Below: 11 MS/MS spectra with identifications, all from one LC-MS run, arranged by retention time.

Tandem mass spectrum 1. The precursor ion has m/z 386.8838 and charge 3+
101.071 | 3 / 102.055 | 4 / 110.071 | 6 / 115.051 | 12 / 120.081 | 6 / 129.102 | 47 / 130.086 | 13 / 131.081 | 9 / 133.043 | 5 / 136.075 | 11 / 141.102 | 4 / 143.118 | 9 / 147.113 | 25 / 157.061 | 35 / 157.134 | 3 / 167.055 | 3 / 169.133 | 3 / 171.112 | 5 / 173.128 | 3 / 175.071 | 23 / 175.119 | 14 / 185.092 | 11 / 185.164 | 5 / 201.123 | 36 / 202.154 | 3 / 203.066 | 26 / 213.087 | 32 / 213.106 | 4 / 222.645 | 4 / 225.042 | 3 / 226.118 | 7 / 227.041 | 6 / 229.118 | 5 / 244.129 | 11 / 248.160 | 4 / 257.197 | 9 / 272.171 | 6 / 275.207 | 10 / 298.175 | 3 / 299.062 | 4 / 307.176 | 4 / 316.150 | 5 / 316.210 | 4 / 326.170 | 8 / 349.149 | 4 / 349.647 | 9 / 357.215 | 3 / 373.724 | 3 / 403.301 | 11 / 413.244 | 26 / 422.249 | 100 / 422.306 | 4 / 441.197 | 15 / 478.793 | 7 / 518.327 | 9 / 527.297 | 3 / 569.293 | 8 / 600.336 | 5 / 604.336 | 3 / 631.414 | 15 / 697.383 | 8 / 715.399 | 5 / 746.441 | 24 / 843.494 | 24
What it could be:
* SDIPDIDKKK (almost certain)
Observed mass: 1157.630 Da
What each peak is: y1-H2O at 129.10 | y1-NH3 at 130.09 | y1 at 147.11 | a2 at 175.07 | internal PD-CO at 185.09 | internal DI-CO at 201.12 | y3++ at 202.15 | b2 at 203.07 | internal PD at 213.09 | internal DI at 229.12 | internal DK at 244.13 | y2-H2O at 257.20 | y2 at 275.21 | b3 at 316.15 | y5++ at 316.21 | internal DIP at 326.17 | internal IDK at 357.22 | y6++ at 373.72 | y3 at 403.30 | y7-H2O++ at 413.24 | y7++ at 422.25 | internal DIPD at 441.20 | y8++ at 478.79 | y4 at 518.33 | y9-H2O++ at 527.30 | internal PDIDK at 569.29 | y5 at 631.41 | internal PDIDKK at 697.38 | y6 at 746.44 | y7 at 843.49

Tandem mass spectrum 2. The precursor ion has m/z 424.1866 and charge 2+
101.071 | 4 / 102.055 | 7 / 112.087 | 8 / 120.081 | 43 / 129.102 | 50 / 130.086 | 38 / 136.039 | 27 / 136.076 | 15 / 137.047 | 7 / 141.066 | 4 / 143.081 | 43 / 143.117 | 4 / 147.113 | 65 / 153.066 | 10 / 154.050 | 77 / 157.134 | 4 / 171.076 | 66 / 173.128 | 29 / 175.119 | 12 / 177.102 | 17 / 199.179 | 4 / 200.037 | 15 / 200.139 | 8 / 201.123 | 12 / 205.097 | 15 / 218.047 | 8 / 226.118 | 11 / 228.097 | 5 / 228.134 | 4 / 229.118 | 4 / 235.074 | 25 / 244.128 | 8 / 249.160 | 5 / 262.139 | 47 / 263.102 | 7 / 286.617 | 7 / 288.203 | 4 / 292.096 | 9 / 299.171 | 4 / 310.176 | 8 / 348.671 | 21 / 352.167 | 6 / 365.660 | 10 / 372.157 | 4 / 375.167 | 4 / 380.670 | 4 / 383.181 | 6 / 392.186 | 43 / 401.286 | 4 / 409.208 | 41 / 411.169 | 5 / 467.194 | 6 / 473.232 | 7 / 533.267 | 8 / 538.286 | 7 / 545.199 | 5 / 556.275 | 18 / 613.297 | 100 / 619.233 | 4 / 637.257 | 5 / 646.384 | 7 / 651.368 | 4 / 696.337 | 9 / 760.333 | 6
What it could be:
* SM(+15.99)GFFDK (almost certain)
Observed mass: 846.359 Da
What each peak is: immonium F at 120.08 | y1-H2O at 129.10 | y1-NH3 at 130.09 | y1 at 147.11 | b2-CH4SO at 171.08 | internal GF-CO at 177.10 | internal GF at 205.10 | b3-CH4SO at 228.10 | b2 at 235.07 | y2-H2O at 244.13 | y2 at 262.14 | internal FD at 263.10 | b3 at 292.10 | y6-CH4SO++ at 348.67 | internal GFF at 352.17 | y6-NH3++ at 372.16 | b4-CH4SO at 375.17 | y6++ at 380.67 | prec-CH4SO++ at 392.19 | y3 at 409.21 | internal GFFD at 467.19 | y4 at 556.28 | y5 at 613.30 | b6-CH4SO at 637.26 | y6-CH4SO at 696.34 | y6 at 760.33

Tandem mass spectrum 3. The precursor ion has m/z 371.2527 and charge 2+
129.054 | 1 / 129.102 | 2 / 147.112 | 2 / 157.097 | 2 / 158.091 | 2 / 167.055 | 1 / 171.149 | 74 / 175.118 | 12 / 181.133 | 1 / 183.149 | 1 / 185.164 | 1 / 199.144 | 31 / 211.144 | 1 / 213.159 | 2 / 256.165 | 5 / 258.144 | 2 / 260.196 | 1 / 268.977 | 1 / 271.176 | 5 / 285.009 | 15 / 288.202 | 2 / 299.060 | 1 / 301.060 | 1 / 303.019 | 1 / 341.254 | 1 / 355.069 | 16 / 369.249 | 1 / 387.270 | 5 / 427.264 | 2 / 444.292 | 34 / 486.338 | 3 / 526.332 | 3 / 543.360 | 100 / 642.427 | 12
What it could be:
* VVVGVLR (almost certain)
Observed mass: 740.491 Da
What each peak is: internal VG-CO at 129.10 | internal VG at 157.10 | y1-NH3 at 158.09 | a2 at 171.15 | y1 at 175.12 | b2-H2O at 181.13 | internal VL-CO at 185.16 | b2 at 199.14 | internal VL at 213.16 | internal VVG at 256.17 | y2-NH3 at 271.18 | y2 at 288.20 | internal VGVL at 369.25 | y3 at 387.27 | y4-NH3 at 427.26 | y4 at 444.29 | y5-NH3 at 526.33 | y5 at 543.36 | y6 at 642.43

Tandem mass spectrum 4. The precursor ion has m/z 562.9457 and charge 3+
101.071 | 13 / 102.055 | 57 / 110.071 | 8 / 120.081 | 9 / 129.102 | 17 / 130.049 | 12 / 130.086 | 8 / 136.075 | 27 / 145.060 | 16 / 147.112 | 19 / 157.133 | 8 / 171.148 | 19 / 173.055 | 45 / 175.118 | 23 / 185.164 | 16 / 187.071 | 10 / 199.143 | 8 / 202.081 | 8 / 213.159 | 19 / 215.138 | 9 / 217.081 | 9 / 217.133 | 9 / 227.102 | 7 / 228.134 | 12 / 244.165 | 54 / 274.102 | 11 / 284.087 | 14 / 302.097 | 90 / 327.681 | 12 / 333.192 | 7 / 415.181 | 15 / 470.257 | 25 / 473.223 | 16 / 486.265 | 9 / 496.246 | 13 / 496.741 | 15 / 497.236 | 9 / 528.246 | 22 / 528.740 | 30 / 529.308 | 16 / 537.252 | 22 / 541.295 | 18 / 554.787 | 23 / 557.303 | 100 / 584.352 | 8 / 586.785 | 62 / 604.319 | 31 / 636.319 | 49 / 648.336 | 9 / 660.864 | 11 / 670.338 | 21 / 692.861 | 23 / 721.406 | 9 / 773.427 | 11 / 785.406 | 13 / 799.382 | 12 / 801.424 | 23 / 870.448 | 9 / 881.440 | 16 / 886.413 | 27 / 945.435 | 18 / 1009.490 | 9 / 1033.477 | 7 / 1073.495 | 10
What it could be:
* RLESAPFSEEAPEPK (highly likely)
Observed mass: 1685.815 Da
What each peak is: immonium E at 102.06 | immonium F at 120.08 | y1-H2O at 129.10 | y1-NH3 at 130.09 | y1 at 147.11 | y2 at 244.17 | b6++ at 327.68 | y4 at 470.26 | y13+++ at 473.22 | b4 at 486.27 | a5 at 529.31 | y5 at 541.30 | b5 at 557.30 | y6 at 670.34 | a7 at 773.43 | y7 at 799.38 | b7 at 801.42 | b8-H2O at 870.45 | y8 at 886.41 | y9 at 1033.48

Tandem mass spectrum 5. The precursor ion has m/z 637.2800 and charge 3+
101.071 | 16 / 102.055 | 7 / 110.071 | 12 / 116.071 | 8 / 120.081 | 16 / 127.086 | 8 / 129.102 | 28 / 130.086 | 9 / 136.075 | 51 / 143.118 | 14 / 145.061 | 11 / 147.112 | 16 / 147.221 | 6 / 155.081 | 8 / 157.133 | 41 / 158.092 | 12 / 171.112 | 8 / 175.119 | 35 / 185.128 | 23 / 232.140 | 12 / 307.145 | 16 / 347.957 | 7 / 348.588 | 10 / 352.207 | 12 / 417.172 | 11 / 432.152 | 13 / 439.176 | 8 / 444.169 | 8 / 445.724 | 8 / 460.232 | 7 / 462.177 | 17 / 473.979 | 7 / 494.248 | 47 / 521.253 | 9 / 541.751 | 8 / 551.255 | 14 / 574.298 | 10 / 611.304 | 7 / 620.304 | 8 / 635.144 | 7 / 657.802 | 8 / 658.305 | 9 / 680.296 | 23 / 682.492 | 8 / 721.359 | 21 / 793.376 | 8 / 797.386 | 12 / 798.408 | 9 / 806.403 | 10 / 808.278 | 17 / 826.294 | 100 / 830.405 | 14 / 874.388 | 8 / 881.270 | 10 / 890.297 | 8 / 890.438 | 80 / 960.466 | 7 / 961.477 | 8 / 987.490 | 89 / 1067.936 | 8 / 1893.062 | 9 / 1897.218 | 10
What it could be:
* SGHAEGDDGPPPIEFNDR (highly likely)
Observed mass: 1908.818 Da
What each peak is: immonium E at 102.06 | immonium H at 110.07 | immonium F at 120.08 | internal GP-CO at 127.09 | b2 at 145.06 | internal GP at 155.08 | y1-NH3 at 158.09 | y1 at 175.12 | y7++ at 445.72 | b10++ at 462.18 | y8++ at 494.25 | y4 at 551.26 | y5 at 680.30 | y6 at 793.38 | b9-H2O at 808.28 | b9 at 826.29 | y16-H2O++ at 874.39 | y7 at 890.44 | y8 at 987.49

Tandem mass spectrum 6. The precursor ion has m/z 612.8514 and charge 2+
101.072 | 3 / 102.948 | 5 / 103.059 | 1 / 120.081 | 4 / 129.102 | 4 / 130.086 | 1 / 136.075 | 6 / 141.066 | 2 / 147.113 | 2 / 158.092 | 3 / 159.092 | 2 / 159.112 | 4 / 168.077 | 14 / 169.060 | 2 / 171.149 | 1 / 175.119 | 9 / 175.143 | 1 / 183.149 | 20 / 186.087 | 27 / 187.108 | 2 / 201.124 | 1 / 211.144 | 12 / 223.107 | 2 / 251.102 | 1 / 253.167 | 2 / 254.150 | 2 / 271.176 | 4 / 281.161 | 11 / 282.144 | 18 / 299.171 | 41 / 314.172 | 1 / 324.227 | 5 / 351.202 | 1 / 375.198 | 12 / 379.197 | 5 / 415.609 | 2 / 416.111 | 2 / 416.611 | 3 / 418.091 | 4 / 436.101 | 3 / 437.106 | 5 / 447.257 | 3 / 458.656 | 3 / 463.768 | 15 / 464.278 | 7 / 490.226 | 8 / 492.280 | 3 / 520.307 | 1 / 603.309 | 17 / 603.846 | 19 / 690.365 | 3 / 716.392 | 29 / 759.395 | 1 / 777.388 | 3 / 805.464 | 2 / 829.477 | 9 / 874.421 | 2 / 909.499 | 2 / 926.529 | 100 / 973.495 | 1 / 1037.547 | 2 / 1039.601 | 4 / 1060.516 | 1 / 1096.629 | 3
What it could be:
* QGLPIIIDAER (almost certain)
Observed mass: 1223.688 Da
What each peak is: a1 at 101.07 | a2 at 158.09 | b2-H2O at 168.08 | b2-NH3 at 169.06 | y1 at 175.12 | internal LP-CO at 183.15 | b2 at 186.09 | internal LP at 211.14 | a3 at 271.18 | b3-H2O at 281.16 | b3-NH3 at 282.14 | b3 at 299.17 | internal LPI at 324.23 | y3 at 375.20 | b4-NH3 at 379.20 | y8++ at 463.77 | y4 at 490.23 | b5-NH3 at 492.28 | y9++ at 520.31 | y5 at 603.31 | prec-H2O++ at 603.85 | y6 at 716.39 | y7 at 829.48 | y8-NH3 at 909.50 | y8 at 926.53 | y10 at 1096.63

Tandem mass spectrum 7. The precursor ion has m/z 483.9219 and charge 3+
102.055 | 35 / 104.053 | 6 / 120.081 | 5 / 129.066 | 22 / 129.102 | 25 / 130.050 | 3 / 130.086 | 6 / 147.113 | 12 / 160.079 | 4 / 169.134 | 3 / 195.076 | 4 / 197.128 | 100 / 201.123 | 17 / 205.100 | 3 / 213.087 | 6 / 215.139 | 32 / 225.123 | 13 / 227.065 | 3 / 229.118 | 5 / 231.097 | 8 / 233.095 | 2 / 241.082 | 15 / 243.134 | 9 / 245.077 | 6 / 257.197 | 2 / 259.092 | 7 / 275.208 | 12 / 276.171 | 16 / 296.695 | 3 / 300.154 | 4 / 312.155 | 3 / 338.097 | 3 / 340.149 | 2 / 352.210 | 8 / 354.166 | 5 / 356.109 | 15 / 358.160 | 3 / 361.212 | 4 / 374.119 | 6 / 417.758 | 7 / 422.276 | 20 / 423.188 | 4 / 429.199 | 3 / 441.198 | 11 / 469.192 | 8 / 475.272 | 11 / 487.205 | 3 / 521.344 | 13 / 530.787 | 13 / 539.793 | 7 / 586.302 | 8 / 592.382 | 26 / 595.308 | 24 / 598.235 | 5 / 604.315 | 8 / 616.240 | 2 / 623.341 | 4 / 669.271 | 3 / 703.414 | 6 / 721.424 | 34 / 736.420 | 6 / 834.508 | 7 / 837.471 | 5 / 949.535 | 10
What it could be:
* EIEEDIEAVFKK (almost certain)
Observed mass: 1448.744 Da
What each peak is: a1 at 102.06 | immonium F at 120.08 | y1-H2O at 129.10 | y1-NH3 at 130.09 | y1 at 147.11 | internal DI-CO at 201.12 | a2 at 215.14 | b2-H2O at 225.12 | internal ED-H2O at 227.07 | internal DI at 229.12 | internal EE-CO at 231.10 | internal EE-H2O at 241.08 | b2 at 243.13 | internal ED at 245.08 | y2-H2O at 257.20 | internal EE at 259.09 | y2 at 275.21 | internal FK at 276.17 | y5++ at 296.70 | internal EAV at 300.15 | internal EDI-H2O at 340.15 | y6-H2O++ at 352.21 | b3-H2O at 354.17 | internal EED-H2O at 356.11 | internal EDI at 358.16 | y6++ at 361.21 | internal EED at 374.12 | y7++ at 417.76 | y3 at 422.28 | internal DIEA at 429.20 | y8++ at 475.27 | internal IEED at 487.21 | y4 at 521.34 | y9-H2O++ at 530.79 | y9++ at 539.79 | y5 at 592.38 | y10-H2O++ at 595.31 | b5-H2O at 598.24 | y10++ at 604.32 | b5 at 616.24 | y6-H2O at 703.41 | y6 at 721.42 | y7 at 834.51 | y8 at 949.54

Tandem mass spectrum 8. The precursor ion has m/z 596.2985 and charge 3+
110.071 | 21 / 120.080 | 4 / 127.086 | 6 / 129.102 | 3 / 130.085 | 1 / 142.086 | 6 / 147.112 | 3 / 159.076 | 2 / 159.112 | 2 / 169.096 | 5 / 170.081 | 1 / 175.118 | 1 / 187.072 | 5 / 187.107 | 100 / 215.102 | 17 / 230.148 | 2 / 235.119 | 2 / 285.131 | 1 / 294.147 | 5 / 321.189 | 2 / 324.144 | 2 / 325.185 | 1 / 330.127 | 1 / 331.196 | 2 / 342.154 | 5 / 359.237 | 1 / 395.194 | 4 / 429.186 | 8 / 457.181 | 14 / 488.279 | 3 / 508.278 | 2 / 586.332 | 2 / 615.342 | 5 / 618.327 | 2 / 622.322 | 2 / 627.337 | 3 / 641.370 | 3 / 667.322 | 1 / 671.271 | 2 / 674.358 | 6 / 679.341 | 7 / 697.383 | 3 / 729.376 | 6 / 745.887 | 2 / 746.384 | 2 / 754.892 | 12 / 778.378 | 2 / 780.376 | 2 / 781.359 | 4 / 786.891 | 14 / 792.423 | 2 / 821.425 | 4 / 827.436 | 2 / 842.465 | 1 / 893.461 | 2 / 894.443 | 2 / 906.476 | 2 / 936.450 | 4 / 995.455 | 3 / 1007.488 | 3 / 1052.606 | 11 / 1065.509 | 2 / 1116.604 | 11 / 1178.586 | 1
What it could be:
* DVDGFHPLNIGNLTM(+15.99)K (almost certain)
Observed mass: 1785.874 Da
What each peak is: immonium H at 110.07 | immonium F at 120.08 | y1-H2O at 129.10 | y1-NH3 at 130.09 | y1 at 147.11 | a2 at 187.11 | b2 at 215.10 | y2-CH4SO at 230.15 | internal HP at 235.12 | internal FH at 285.13 | y2 at 294.15 | internal PLN at 325.19 | b3 at 330.13 | y3-CH4SO at 331.20 | internal GFH at 342.15 | y3 at 395.19 | internal DGFH at 457.18 | y4 at 508.28 | y6-CH4SO at 615.34 | y11-H2O++ at 618.33 | y5 at 622.32 | y11++ at 627.34 | b6 at 671.27 | y6 at 679.34 | y13-CH4SO++ at 697.38 | y13++ at 729.38 | y14-CH4SO++ at 754.89 | y14-NH3++ at 778.38 | y14++ at 786.89 | y7 at 792.42 | y8-CH4SO at 842.47 | b9 at 995.46 | y10-CH4SO at 1052.61 | y10 at 1116.60
Probable co-eluting peptide: ADADFWELAR, charge 2, m/z 597.28; its peaks: y1 at 175.12 | b2 at 187.07 | y3 at 359.24 | y4 at 488.28 | y5 at 674.36 | y6 at 821.43 | y7 at 936.45 | y8 at 1007.49

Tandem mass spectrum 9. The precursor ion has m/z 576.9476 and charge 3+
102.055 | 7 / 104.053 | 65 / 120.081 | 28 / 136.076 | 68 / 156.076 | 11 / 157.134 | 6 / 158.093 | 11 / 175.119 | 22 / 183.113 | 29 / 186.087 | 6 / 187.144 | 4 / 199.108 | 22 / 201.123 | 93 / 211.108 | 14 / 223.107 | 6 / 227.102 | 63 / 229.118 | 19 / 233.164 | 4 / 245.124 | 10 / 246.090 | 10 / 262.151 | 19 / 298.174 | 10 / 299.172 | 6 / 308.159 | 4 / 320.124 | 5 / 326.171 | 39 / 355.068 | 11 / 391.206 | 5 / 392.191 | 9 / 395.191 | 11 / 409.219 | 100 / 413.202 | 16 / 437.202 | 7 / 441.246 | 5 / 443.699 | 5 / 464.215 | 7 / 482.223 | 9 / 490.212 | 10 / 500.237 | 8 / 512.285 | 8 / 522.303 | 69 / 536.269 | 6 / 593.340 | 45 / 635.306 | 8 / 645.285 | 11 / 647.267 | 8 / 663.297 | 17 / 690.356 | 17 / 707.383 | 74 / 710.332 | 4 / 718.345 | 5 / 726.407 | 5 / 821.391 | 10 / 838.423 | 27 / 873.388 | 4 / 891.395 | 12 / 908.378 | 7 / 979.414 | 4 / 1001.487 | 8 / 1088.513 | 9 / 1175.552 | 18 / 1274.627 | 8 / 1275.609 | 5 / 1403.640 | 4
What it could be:
* EVPEVSSYMNALFSR (almost certain)
Observed mass: 1727.821 Da
What each peak is: a1 at 102.06 | immonium M at 104.05 | immonium F at 120.08 | immonium Y at 136.08 | y1-NH3 at 158.09 | y1 at 175.12 | internal NA at 186.09 | internal PE-CO at 199.11 | a2 at 201.12 | b2-H2O at 211.11 | internal PE at 227.10 | b2 at 229.12 | y2-NH3 at 245.12 | internal MN at 246.09 | y2 at 262.15 | a3 at 298.17 | internal NAL at 299.17 | b3-H2O at 308.16 | b3 at 326.17 | y3-H2O at 391.21 | y3-NH3 at 392.19 | y3 at 409.22 | internal PEVS at 413.20 | b4-H2O at 437.20 | internal PEVSS at 500.24 | y4 at 522.30 | b5-H2O at 536.27 | y5 at 593.34 | internal PEVSSY at 663.30 | y6-NH3 at 690.36 | y6 at 707.38 | b7-H2O at 710.33 | y7-NH3 at 821.39 | y7 at 838.42 | y8 at 1001.49 | y9 at 1088.51 | y10 at 1175.55 | y11 at 1274.63

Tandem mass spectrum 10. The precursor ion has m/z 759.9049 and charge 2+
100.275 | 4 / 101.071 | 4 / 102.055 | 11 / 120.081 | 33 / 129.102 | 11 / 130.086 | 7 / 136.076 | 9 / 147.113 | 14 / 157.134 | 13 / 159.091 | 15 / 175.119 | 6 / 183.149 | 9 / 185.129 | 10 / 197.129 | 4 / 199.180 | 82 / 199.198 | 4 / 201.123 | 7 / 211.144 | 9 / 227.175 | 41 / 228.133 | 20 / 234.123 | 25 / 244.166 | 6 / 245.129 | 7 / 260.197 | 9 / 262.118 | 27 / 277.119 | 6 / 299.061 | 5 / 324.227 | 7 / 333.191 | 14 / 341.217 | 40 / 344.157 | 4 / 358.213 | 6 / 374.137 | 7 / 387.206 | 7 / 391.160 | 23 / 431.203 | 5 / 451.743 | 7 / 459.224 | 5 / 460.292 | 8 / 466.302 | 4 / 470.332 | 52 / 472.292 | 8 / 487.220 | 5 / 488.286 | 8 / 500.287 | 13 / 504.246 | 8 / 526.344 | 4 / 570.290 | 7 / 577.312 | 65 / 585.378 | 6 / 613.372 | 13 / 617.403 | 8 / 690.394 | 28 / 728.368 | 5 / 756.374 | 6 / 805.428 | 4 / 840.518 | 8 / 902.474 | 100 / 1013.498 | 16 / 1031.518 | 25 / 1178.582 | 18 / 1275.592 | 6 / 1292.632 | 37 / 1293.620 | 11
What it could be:
* LINFEPDLPFWK (almost certain)
Observed mass: 1517.795 Da
What each peak is: immonium E at 102.06 | immonium F at 120.08 | y1-H2O at 129.10 | y1-NH3 at 130.09 | y1 at 147.11 | immonium W at 159.09 | internal LP-CO at 183.15 | a2 at 199.18 | internal LP at 211.14 | b2 at 227.18 | internal IN at 228.13 | internal NF-CO at 234.12 | internal PF at 245.13 | internal NF at 262.12 | internal FE at 277.12 | y2 at 333.19 | b3 at 341.22 | internal LPF at 358.21 | internal NFE at 391.16 | internal PFW at 431.20 | y7++ at 451.74 | a4 at 460.29 | b4 at 488.29 | internal INFE at 504.25 | internal PDLPF at 570.29 | y4 at 577.31 | y5 at 690.39 | internal PDLPFW at 756.37 | y6 at 805.43 | y7 at 902.47 | y8-H2O at 1013.50 | y8 at 1031.52 | y9 at 1178.58 | y10-NH3 at 1275.59 | y10 at 1292.63

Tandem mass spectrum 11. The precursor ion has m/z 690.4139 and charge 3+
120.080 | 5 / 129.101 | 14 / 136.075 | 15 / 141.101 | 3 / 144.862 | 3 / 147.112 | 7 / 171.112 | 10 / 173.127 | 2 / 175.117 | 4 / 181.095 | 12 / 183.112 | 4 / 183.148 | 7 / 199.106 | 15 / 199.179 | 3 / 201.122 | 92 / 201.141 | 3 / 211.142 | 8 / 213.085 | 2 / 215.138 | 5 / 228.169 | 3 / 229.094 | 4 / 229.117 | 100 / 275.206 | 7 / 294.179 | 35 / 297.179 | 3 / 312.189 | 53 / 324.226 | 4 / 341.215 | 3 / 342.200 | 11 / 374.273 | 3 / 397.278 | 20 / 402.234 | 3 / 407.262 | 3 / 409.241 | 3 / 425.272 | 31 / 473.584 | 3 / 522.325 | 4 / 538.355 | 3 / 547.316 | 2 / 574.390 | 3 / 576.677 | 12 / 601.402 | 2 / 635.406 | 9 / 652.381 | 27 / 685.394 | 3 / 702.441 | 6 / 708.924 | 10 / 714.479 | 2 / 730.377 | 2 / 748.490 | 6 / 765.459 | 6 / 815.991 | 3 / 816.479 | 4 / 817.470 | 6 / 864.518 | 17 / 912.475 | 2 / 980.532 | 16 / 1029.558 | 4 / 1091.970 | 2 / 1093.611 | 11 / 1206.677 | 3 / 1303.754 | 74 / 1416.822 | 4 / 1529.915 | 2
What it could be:
* DLLPTLLPLLYDQTVVKK (almost certain)
Observed mass: 2068.220 Da
What each peak is: y1-H2O at 129.10 | immonium Y at 136.08 | y1 at 147.11 | internal PT-CO at 171.11 | internal PT-H2O at 181.10 | internal LP-CO at 183.15 | internal PT at 199.11 | a2 at 201.12 | internal LP at 211.14 | internal TL at 215.14 | internal VK at 228.17 | b2 at 229.12 | y2 at 275.21 | internal LPT-H2O at 294.18 | internal LPT at 312.19 | internal LLP at 324.23 | b3 at 342.20 | y3 at 374.27 | y7++ at 409.24 | internal LLPT at 425.27 | internal PTLLP at 522.33 | y9++ at 547.32 | y5 at 574.39 | y15+++ at 576.68 | internal PTLLPL at 635.41 | y11++ at 652.38 | y6 at 702.44 | y12++ at 708.92 | internal PLLYDQ at 730.38 | y13++ at 765.46 | y14++ at 815.99 | y7 at 817.47 | y15++ at 864.52 | y8 at 980.53 | y9 at 1093.61 | y11 at 1303.75 | y12 at 1416.82 | y13 at 1529.92

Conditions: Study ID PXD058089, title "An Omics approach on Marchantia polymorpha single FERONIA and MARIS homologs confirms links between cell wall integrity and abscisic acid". The sample was taken from Marchantia polymorpha. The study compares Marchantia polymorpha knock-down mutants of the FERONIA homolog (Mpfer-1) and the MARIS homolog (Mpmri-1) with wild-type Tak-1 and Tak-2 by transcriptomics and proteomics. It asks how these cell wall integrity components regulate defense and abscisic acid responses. The sample: run type: fraction series; material: thallus with rhizoids; pooled conditions: Tak-1, Tak-2, Mpfer-1, Mpmri-1; extract: strong cation exchange fractionation; fraction: SCX fraction 7. The digest was prepared with trypsin. Recorded with HCD fragmentation (instrument: Q Exactive Plus).